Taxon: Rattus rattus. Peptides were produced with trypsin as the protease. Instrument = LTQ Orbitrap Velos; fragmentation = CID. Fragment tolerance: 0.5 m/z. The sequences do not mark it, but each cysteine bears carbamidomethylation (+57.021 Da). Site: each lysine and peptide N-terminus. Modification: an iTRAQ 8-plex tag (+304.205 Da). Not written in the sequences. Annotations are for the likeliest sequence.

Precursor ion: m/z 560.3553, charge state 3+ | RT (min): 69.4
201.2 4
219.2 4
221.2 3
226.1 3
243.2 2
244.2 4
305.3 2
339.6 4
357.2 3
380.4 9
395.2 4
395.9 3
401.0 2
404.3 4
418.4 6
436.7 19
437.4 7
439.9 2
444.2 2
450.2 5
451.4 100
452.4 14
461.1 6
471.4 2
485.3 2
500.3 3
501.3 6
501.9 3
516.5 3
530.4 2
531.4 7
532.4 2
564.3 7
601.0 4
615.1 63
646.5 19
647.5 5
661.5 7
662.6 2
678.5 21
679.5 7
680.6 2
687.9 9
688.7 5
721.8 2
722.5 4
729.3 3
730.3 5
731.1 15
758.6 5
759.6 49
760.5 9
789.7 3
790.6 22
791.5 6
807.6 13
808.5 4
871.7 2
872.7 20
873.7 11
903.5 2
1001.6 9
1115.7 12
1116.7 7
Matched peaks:
380.4,b4^2
404.3,y4^2
418.4,b1
436.7,b5^2
451.4,y1
452.4,y1 M+1
461.1,y5^2
501.3,b6^2
531.4,b2
532.4,b2 M+1
564.3,y2
615.1,b8^2
646.5,b3
647.5,b3 M+1
661.5,y3-17
662.6,y3-17 M+1
678.5,y3
679.5,y3 M+1
759.6,b4
760.5,b4 M+1
790.6,y4-17
791.5,y4-17 M+1
807.6,y4
808.5,y4 M+1
872.7,b5
873.7,b5 M+1
1001.6,b6
1115.7,b7
1116.7,b7 M+1
Peptide call: LLDLIENLK
How sure: 99%
Modified residues: only the fixed ones
Matched intensity: 78%
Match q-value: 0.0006
Neutral mass: 1678.044 Da
Residues whose order the peaks leave open: none